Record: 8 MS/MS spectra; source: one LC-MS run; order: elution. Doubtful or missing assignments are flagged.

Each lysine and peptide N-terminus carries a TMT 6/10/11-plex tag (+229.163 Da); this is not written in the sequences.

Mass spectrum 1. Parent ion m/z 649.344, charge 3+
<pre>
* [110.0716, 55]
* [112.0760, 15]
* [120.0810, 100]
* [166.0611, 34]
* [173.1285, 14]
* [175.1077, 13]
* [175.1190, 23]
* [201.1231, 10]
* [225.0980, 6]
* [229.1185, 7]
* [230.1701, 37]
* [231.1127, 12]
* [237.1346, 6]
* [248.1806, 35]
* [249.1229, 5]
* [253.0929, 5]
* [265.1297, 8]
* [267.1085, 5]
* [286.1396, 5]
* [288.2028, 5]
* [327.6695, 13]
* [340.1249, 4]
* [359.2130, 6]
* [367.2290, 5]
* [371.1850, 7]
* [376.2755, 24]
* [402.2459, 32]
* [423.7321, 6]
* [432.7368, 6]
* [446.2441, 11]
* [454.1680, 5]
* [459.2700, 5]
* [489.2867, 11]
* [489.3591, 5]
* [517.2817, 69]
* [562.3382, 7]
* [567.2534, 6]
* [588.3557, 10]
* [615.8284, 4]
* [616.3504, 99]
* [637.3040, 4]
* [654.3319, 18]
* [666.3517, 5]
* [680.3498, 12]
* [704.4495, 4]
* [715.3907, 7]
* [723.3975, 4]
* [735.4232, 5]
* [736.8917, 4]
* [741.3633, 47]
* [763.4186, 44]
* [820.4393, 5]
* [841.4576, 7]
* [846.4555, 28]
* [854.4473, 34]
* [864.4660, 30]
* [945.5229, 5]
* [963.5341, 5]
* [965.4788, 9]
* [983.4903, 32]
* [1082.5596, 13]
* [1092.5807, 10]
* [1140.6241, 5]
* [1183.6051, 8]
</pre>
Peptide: ESAVFTVELSHDNIR, confident
PTMs: only the fixed ones | Share of listed intensity explained: 78% | Protein's organism: Equus caballus
Peaks accounted for:
imm. H 110.0716
imm. F 120.0810
int. TV-CO 173.1285
y(1) 175.1190
int. TV 201.1231
int. SH 225.0980
int. VE 229.1185
whole tag 230.1701
int. FT-H2O 231.1127
int. FT 249.1229
int. HD 253.0929
y(2) 288.2028
y(5)++ 327.6695
int. SHD 340.1249
b(1) 359.2130
y(6)++ 371.1850
y(3) 402.2459
b(2) 446.2441
int. SHDN 454.1680
a(3) 489.2867
b(3) 517.2817
a(4) 588.3557
b(4) 616.3504
y(5)-NH3 637.3040
y(5) 654.3319
a(5) 735.4232
y(6) 741.3633
b(5) 763.4186
b(6)-H2O 846.4555
y(7) 854.4473
b(6) 864.4660
b(7)-H2O 945.5229
b(7) 963.5341
y(8)-H2O 965.4788
y(8) 983.4903
y(9) 1082.5596
b(8) 1092.5807
y(10) 1183.6051

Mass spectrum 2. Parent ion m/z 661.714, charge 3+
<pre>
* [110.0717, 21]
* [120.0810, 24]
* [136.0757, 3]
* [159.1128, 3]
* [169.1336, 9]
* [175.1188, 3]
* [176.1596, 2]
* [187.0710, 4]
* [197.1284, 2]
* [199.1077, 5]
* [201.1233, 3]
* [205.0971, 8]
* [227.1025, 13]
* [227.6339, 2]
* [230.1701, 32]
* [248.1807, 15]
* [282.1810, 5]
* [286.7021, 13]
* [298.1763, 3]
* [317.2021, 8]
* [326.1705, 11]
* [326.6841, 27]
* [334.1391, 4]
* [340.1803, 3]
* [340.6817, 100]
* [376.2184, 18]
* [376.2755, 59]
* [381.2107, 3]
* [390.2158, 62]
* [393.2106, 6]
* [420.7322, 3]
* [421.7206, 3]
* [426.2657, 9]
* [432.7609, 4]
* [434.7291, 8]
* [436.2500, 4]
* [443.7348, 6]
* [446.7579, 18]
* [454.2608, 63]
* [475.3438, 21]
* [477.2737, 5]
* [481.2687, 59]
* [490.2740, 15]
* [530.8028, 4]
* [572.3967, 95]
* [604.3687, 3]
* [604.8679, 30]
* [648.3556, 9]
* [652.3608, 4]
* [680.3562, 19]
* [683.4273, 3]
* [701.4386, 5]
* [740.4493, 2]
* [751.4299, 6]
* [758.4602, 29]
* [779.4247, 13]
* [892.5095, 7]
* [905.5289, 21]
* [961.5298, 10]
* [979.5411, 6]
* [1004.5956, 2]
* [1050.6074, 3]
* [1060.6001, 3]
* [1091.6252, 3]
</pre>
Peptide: SHPEVLSVFGEPVK, confident
PTMs: only the fixed ones | Share of listed intensity explained: 83% | Protein's organism: Equus caballus
Peaks accounted for:
imm. H 110.0717
imm. F 120.0810
int. PV-CO 169.1336
int. GE 187.0710
int. PV 197.1284
int. PE-CO 199.1077
int. LS 201.1233
int. FG 205.0971
int. PE 227.1025
b(2)++ 227.6339
whole tag 230.1701
y(3)++ 286.7021
b(1) 317.2021
int. PEV 326.1705
int. FGE 334.1391
b(4)++ 340.6817
y(1) 376.2755
b(5)-H2O++ 381.2107
b(5)++ 390.2158
a(2) 426.2657
b(2)-H2O 436.2500
b(6)++ 446.7579
b(2) 454.2608
y(2) 475.3438
b(7)-H2O++ 481.2687
b(7)++ 490.2740
b(8)-H2O++ 530.8028
y(3) 572.3967
a(4) 652.3608
b(4) 680.3562
y(4)-H2O 683.4273
y(4) 701.4386
y(5)-H2O 740.4493
a(5) 751.4299
y(5) 758.4602
b(5) 779.4247
b(6) 892.5095
y(6) 905.5289
b(7)-H2O 961.5298
b(7) 979.5411
y(7) 1004.5956
b(8)-H2O 1060.6001
y(8) 1091.6252

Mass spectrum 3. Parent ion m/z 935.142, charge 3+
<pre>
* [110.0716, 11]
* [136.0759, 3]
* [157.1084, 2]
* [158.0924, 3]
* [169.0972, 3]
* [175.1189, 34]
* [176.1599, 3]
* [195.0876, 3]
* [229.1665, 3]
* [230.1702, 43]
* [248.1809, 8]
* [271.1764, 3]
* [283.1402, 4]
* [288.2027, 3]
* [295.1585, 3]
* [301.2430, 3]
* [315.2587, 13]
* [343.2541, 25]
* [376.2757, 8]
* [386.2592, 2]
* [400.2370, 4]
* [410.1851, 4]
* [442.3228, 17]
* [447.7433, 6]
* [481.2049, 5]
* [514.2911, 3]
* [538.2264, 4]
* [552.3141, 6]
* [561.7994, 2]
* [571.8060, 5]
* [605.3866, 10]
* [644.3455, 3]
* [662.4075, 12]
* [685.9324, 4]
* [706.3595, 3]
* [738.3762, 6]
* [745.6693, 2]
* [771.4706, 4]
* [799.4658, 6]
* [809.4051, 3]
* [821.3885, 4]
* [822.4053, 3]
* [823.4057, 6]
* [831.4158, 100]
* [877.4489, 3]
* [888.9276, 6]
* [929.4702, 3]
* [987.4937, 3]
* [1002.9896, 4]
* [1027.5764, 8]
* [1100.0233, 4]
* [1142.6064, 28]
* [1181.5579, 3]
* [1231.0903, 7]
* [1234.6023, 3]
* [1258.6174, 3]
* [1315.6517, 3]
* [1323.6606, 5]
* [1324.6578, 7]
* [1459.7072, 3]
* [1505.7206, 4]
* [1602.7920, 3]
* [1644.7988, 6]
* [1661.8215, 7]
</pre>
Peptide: IVYGHLDDPANQEVERGETYLR, confident
PTMs: only the fixed ones | Share of listed intensity explained: 82% | Protein's organism: Equus caballus
Peaks accounted for:
imm. H 110.0716
imm. Y 136.0759
y(1)-H2O 157.1084
y(1)-NH3 158.0924
int. PA 169.0972
y(1) 175.1189
int. GH 195.0876
whole tag 230.1702
y(2)-NH3 271.1764
int. PAN 283.1402
y(2) 288.2027
a(1) 315.2587
b(1) 343.2541
b(5)++ 400.2370
b(2) 442.3228
y(7)++ 447.7433
int. HLDD 481.2049
b(7)++ 514.2911
y(4) 552.3141
y(9)++ 561.7994
b(8)++ 571.8060
b(3) 605.3866
b(4) 662.4075
y(6) 738.3762
a(5) 771.4706
b(5) 799.4658
y(14)-H2O++ 822.4053
y(14)++ 831.4158
y(7)-NH3 877.4489
y(15)++ 888.9276
prec-NH3+++ 929.4702
y(17)++ 1002.9896
b(7) 1027.5764
y(19)++ 1100.0233
b(8) 1142.6064
y(20)++ 1181.5579
y(21)++ 1231.0903
y(10)-NH3 1234.6023
b(20)++ 1258.6174
y(14)-NH3 1644.7988
y(14) 1661.8215

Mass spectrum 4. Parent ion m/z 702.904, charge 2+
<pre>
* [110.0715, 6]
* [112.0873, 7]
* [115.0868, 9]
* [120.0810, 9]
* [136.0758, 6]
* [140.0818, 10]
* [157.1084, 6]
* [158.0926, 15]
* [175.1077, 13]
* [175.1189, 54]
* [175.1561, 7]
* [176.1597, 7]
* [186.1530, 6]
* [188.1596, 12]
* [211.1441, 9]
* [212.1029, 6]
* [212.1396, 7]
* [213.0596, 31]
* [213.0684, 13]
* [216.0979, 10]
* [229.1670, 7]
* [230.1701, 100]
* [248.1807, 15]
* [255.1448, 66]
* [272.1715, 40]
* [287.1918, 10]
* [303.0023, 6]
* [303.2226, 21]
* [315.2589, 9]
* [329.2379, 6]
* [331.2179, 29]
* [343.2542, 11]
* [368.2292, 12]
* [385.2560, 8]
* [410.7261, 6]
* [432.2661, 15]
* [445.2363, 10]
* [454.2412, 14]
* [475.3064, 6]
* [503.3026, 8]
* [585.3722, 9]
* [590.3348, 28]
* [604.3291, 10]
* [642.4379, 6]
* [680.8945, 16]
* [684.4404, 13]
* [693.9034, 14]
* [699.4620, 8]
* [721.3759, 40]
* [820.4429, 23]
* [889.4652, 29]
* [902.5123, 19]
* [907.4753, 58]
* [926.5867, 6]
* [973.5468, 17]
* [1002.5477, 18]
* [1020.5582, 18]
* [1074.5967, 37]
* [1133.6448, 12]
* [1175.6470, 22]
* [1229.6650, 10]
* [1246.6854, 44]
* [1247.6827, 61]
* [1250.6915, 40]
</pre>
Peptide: TTASMVSILPR, confident
PTMs: only the fixed ones | Share of listed intensity explained: 61% | Protein's organism: Equus caballus
Peaks accounted for:
imm. R-NH3 112.0873
y(1)-H2O 157.1084
y(1)-NH3 158.0926
y(1) 175.1189
int. LP 211.1441
whole tag 230.1701
y(2)-NH3 255.1448
y(2) 272.1715
a(1) 303.2226
b(1) 331.2179
y(3)-NH3 368.2292
y(3) 385.2560
b(2) 432.2661
a(3) 475.3064
b(3) 503.3026
y(5) 585.3722
b(4) 590.3348
y(6) 684.4404
prec-H2O++ 693.9034
b(5) 721.3759
b(6) 820.4429
b(7)-H2O 889.4652
y(8) 902.5123
b(7) 907.4753
y(9) 973.5468
b(8)-H2O 1002.5477
b(8) 1020.5582
y(10) 1074.5967
b(9) 1133.6448

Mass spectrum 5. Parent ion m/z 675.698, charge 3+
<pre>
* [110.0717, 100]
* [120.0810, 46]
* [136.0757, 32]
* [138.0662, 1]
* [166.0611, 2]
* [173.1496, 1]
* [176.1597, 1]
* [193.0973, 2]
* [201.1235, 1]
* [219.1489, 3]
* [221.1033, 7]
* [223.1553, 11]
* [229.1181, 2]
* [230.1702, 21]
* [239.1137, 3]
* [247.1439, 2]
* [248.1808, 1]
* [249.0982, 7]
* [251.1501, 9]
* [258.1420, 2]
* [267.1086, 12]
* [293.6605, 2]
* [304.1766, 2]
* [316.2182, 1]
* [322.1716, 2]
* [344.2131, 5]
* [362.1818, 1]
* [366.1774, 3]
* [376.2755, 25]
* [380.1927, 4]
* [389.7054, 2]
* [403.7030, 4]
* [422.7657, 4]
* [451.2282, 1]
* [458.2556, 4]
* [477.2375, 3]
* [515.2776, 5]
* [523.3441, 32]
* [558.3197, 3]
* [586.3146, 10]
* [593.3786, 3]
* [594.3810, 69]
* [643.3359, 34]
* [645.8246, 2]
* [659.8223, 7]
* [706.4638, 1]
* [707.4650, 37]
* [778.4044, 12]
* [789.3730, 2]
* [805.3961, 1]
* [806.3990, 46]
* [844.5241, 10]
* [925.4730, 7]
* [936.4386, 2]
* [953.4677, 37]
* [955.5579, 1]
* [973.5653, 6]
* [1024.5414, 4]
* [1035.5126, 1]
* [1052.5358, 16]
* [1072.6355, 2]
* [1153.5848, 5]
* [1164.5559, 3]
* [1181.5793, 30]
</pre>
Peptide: QHVLM(ox)FAVFDESK, tentative
Peaks accounted for:
imm. H 110.0717
imm. F 120.0810
y(2)-H2O++ 223.1553
whole tag 230.1702
y(1) 376.2755
y(6)++ 477.2375
b(8)++ 586.3146
y(9)++ 659.8223
b(4) 707.4650
y(6) 953.4677
y(7) 1024.5414
y(8)-H2O 1153.5848

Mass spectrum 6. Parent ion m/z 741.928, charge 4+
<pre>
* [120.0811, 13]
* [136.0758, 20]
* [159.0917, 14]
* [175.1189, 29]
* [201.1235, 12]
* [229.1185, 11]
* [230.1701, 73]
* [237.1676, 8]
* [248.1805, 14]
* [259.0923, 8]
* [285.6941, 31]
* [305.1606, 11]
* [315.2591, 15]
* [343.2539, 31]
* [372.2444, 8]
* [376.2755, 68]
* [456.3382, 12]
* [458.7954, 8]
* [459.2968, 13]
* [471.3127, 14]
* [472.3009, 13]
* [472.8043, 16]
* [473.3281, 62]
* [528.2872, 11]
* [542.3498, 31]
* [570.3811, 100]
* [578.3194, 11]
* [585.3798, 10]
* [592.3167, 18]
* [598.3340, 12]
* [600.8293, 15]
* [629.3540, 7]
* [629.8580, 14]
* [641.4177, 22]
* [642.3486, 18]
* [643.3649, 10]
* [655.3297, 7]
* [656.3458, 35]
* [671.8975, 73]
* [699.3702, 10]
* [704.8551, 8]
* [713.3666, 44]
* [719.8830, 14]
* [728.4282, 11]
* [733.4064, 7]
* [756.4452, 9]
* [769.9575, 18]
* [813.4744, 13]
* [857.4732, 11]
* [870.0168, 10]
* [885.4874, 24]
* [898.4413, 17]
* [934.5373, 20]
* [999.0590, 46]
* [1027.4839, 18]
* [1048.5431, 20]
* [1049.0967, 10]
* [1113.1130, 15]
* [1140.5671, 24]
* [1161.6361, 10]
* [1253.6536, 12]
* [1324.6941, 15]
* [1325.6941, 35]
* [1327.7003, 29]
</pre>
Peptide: AAVAWEAGKPVSIEEVEVAPPK, confident
PTMs: only the fixed ones | Share of listed intensity explained: 51%
Peaks accounted for:
imm. W 159.0917
int. SI 201.1235
int. EV 229.1185
whole tag 230.1701
y(2)++ 237.1676
int. EE 259.0923
y(3)++ 285.6941
b(2) 372.2444
y(1) 376.2755
b(3) 471.3127
y(2) 473.3281
b(4) 542.3498
y(3) 570.3811
y(4) 641.4177
int. PVSIEE 655.3297
b(9)++ 671.8975
b(5) 728.4282
b(11)++ 769.9575
b(12)++ 813.4744
b(6) 857.4732
b(13)++ 870.0168
b(14)++ 934.5373
b(15)++ 999.0590
b(17)++ 1113.1130
Apparently also in the isolation window: LIEGNEYIFR, charge 2, m/z 741.91; its peaks: y(1) 175.1189, b(2) 456.3382, b(3) 585.3798, y(4) 598.3340, b(5) 756.4452, b(6) 885.4874, y(7) 898.4413, y(8) 1027.4839, b(7) 1048.5431, y(9) 1140.5671, b(8) 1161.6361

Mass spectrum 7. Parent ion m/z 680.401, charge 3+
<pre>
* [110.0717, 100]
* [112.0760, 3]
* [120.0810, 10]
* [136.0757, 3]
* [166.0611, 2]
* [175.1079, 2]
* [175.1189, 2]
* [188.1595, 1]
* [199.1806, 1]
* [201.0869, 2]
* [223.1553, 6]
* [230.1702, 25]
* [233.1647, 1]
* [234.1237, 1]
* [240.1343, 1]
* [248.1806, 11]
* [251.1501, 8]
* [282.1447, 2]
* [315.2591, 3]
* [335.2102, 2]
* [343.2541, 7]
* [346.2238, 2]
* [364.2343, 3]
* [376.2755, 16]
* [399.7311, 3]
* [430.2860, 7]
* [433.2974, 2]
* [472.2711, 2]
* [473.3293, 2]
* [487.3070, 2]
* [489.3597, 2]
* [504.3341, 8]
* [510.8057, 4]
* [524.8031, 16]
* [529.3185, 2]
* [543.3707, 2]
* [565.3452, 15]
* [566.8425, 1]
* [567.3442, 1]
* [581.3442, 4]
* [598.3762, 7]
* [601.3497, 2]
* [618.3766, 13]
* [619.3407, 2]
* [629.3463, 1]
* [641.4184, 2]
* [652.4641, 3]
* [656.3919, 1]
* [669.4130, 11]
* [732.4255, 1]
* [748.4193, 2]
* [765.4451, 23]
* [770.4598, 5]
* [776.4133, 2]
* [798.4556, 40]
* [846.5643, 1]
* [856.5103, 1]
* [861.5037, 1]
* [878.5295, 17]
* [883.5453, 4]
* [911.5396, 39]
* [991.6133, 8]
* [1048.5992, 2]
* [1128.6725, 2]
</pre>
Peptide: LSPAAELHLIFNQK, confident
PTMs: only the fixed ones | Share of listed intensity explained: 83% | Protein's organism: Equus caballus
Peaks accounted for:
imm. H 110.0717
imm. F 120.0810
int. AE 201.0869
int. LH-CO 223.1553
whole tag 230.1702
int. PAA 240.1343
int. LH 251.1501
a(1) 315.2591
b(1) 343.2541
int. LHL 364.2343
y(1) 376.2755
b(2) 430.2860
y(2)-NH3 487.3070
y(2) 504.3341
b(8)++ 524.8031
b(9)++ 581.3442
b(4) 598.3762
y(3)-NH3 601.3497
y(3) 618.3766
a(5) 641.4184
b(5) 669.4130
y(4)-NH3 748.4193
y(4) 765.4451
a(6) 770.4598
b(6) 798.4556
y(5)-NH3 861.5037
y(5) 878.5295
a(7) 883.5453
b(7) 911.5396
y(6) 991.6133
b(8) 1048.5992
y(7) 1128.6725

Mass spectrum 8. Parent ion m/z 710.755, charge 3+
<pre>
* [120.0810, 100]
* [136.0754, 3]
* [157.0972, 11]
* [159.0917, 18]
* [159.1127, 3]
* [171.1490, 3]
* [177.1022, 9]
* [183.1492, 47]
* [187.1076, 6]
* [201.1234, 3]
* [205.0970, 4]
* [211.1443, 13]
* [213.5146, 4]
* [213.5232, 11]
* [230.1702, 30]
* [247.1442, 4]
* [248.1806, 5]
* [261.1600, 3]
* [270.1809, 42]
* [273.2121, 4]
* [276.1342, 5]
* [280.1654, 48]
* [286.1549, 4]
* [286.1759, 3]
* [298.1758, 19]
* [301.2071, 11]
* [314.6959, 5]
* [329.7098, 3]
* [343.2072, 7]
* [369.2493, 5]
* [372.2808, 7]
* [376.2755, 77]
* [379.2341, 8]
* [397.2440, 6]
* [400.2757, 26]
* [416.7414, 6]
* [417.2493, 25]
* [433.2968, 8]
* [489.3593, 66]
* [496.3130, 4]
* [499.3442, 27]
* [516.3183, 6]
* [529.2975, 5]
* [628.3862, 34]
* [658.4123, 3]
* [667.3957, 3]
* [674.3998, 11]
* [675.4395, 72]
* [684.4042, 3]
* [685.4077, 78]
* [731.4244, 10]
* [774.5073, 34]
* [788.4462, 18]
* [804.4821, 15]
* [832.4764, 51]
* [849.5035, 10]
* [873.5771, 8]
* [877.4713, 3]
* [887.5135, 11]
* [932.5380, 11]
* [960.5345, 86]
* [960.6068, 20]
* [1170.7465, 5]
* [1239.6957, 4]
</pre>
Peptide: AVVEGFQPISVVWLK, confident
PTMs: only the fixed ones | Share of listed intensity explained: 81% | Protein's organism: Equus caballus
Peaks accounted for:
imm. F 120.0810
imm. W 159.0917
int. SV-CO 159.1127
int. GF-CO 177.1022
int. PI-CO 183.1492
int. SV 187.1076
int. IS 201.1234
int. GF 205.0970
int. PI 211.1443
whole tag 230.1702
a(1) 273.2121
int. FQ 276.1342
int. PIS-H2O 280.1654
int. VW 286.1549
int. SVV 286.1759
int. PIS 298.1758
b(1) 301.2071
y(3)-NH3++ 329.7098
a(2) 372.2808
y(1) 376.2755
int. PISV 397.2440
b(2) 400.2757
y(2) 489.3593
int. PISVV 496.3130
b(3) 499.3442
b(4) 628.3862
y(3)-NH3 658.4123
b(5)-H2O 667.3957
y(3) 675.4395
b(5) 685.4077
y(4) 774.5073
a(6) 804.4821
b(6) 832.4764
y(5) 873.5771
a(7) 932.5380
b(7) 960.5345
y(6) 960.6068
y(8) 1170.7465
b(10)-H2O 1239.6957

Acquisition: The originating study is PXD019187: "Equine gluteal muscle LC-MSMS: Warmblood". Sample: Equus caballus. Snap-frozen gluteal muscle in RIPA buffer; FASP trypsin digest; C18 desalting; TMT10 labelling, pooled; OFFGEL fractionation into 12 fractions; EASY-nLC 1200 C18 nano-LC; Q Exactive HF-X, top 20 HCD. The sample: strain: Warmblood; material: gluteus medius muscle; mixed groups: myofibrillar myopathy and control horses in one TMT10 set; extract: RIPA buffer protein extract, tryptic peptides. Proteolytic enzyme: trypsin.